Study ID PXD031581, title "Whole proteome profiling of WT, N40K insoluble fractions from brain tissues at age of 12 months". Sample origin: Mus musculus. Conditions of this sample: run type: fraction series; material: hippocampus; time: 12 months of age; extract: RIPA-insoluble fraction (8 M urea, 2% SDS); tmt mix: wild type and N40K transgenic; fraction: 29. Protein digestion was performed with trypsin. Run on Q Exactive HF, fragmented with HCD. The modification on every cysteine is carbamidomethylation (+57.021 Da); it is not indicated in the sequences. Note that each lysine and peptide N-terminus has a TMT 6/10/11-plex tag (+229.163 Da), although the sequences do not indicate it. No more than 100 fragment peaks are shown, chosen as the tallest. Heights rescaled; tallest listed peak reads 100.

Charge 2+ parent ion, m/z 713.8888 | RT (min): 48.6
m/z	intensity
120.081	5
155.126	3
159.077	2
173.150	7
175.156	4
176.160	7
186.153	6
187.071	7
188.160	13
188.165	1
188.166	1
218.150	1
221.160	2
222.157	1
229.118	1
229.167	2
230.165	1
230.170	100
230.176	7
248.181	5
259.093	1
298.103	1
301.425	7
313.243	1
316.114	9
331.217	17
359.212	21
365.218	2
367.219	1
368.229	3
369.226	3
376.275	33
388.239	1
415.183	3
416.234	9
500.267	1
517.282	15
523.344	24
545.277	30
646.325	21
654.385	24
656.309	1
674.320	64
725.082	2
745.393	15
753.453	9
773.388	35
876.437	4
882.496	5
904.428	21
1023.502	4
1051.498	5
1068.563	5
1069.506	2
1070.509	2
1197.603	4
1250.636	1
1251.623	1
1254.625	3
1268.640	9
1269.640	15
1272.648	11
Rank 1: EGEEVMFK 99%
Mods: only the fixed ones
Elemental formula: C58[13C]8H105N11[15N]2O19S
Calculated monoisotopic mass: 1425.7579 Da
Bonds covered: 7 of 7
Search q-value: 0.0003
Species: Mus musculus
Residues whose order the peaks leave open: none
Fragment ions: 120.081 immonium F, 159.077 internal GE-CO, 187.071 internal GE, 229.118 internal EV, 230.170 cleaved tag, 259.093 internal EE, 298.103 internal GEE-H2O, 316.114 internal GEE, 331.217 a_1, 359.212 b_1, 376.275 y_1, 388.239 a_2, 415.183 internal GEEV, 416.234 b_2, 517.282 a_3, 523.344 y_2, 545.277 b_3, 646.325 a_4, 654.385 y_3, 656.309 b_4-H2O, 674.320 b_4, 745.393 a_5, 753.453 y_4, 773.388 b_5, 876.437 a_6, 882.496 y_5, 904.428 b_6, 1023.502 a_7, 1051.498 b_7, 1068.563 y_7